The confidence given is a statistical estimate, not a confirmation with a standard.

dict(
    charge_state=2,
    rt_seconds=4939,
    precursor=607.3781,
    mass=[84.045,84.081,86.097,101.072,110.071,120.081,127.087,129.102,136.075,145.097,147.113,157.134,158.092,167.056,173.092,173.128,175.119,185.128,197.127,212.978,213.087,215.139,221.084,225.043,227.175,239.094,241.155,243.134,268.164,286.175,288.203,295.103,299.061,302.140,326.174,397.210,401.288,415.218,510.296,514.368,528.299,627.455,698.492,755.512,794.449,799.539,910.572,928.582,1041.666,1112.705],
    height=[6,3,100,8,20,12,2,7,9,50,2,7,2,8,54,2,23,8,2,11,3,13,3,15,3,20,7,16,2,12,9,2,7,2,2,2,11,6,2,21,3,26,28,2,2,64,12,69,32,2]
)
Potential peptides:
- TAIETAILLLR (99%)
PTMs: none
Chemical formula: C55H100N14O16
Mass error: -2.1 ppm
Bond coverage: 10 of 10
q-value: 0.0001
Measured neutral mass: 1212.742 Da
Order not shown by the fragments: none
Peaks accounted for: 175.119 [y1], 288.203 [y2], 401.288 [y3], 514.368 [y4], 627.455 [y5], 698.492 [y6], 799.539 [y7], 928.582 [y8], 1041.666 [y9], 1112.705 [y10], 173.092 [b2], 286.175 [b3], 415.218 [b4], 158.092 [y1-NH3], 910.572 [y8-H2O], 268.164 [b3-H2O], 397.210 [b4-H2O], 145.097 [a2], 157.134 [AI-CO internal], 185.128 [AI internal], 215.139 [IE-CO internal], 227.175 [IL internal], 243.134 [IE internal], 84.045 [immonium E-H2O], 86.097 [immonium L/I]

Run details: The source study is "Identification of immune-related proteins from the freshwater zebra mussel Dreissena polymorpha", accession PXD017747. Organism(s): Dreissena polymorpha. Protease: trypsin. What were the spectra measured on? Q Exactive HF.